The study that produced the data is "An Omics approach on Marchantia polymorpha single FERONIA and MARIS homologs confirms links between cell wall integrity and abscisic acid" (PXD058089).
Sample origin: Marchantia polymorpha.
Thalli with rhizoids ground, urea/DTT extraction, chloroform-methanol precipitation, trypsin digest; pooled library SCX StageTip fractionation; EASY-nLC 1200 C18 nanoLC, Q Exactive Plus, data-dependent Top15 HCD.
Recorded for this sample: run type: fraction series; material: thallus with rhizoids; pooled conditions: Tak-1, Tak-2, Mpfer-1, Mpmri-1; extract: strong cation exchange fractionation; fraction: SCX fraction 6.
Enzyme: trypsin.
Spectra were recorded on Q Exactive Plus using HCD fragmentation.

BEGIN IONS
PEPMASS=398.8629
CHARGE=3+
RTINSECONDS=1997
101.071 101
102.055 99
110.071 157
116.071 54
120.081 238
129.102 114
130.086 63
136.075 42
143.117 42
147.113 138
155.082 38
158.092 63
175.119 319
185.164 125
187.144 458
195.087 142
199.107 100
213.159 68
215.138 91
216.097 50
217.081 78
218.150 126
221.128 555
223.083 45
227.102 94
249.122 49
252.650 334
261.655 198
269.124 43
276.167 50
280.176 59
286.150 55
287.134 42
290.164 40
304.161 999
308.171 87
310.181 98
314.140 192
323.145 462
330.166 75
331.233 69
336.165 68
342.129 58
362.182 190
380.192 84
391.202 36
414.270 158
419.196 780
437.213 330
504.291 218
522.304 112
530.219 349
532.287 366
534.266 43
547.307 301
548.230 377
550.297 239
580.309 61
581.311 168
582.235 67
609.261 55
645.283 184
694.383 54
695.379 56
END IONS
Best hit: EIHGLPEDER - near certain, 99%
Chemical formula: C50H79N15O19
Precursor error: -0.7 ppm
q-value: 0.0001
Protein match: Uncharacterized protein (AXG93_2381s1380, A0A176VQ56)
Residues whose order the peaks leave open: E1-H3, E7-D8
Fragment ions:
  304.161 y2
  323.145 y5++
  548.230 y4
  532.287 b5-H2O
  530.219 y4-H2O
  437.213 b4
  175.119 y1
  550.297 b5
  314.140 y5-H2O++
  362.182 b3-H2O
  645.283 y5
  110.071 imm. H
  195.087 internal HG
  522.304 a5
  199.107 internal PE-CO
  102.055 a1
  227.102 internal PE
  215.138 a2
  308.171 internal IHG
  380.192 b3
  158.092 y1-NH3
  342.129 internal PED
  286.150 y2-H2O
  287.134 y2-NH3